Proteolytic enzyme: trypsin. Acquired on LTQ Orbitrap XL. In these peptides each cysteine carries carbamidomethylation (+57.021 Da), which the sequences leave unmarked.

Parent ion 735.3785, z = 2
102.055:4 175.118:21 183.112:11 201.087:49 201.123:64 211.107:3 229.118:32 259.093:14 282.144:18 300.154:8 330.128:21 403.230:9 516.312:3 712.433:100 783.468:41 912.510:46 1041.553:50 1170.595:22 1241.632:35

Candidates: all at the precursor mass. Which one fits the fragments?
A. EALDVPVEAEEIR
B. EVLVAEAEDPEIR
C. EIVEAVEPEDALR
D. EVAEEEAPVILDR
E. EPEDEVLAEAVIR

Answer: D
Matched b and y ions: 3 for A, 3 for B, 1 for C, 11 for D and 1 for E.

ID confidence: 99%
Interpreted peaks:
mz,ion
102.055,a1
175.118,y1
201.087,internal-AE
201.123,a2
211.107,b2-H2O
229.118,b2
259.093,internal-EE
282.144,b3-H2O
300.154,b3
330.128,internal-AEE
403.230,y3
516.312,y4
712.433,y6
783.468,y7
912.510,y8
1041.553,y9
1170.595,y10
1241.632,y11